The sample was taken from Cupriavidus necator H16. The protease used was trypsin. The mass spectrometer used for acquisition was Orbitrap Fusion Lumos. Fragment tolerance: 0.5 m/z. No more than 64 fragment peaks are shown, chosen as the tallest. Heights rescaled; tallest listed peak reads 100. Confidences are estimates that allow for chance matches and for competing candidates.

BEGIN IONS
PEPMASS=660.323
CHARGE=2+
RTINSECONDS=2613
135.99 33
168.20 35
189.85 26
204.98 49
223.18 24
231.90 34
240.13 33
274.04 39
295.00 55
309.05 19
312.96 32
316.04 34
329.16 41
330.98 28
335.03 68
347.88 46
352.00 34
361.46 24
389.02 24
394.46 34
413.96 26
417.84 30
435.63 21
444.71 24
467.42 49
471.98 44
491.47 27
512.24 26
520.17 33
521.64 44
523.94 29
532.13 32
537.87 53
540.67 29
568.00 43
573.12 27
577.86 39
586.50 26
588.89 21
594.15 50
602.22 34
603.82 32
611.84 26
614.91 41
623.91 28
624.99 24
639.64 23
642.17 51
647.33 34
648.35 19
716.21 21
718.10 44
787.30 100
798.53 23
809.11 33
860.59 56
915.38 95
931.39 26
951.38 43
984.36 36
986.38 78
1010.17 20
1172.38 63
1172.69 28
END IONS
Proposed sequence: M[+15.9949]GEAQANQLSVR - 99%
Modified residues: oxidation on M1
Molecular formula: C52H90N18O20S
Calculated monoisotopic mass: 1318.6299 Da
Intensity explained: 24%
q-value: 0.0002
Protein: Metalloprotease (H16_A3603, Q0K5R0)
Neutral mass: 1318.631 Da
Stretches of unproven order: Q8-S10, V11-R12
Peak labels:
274.04,y2
602.22,y5
716.21,y6
787.30,y7
915.38,y8
986.38,y9
1172.38,y11
204.98,b2
718.10,b7
316.04,b3-H2O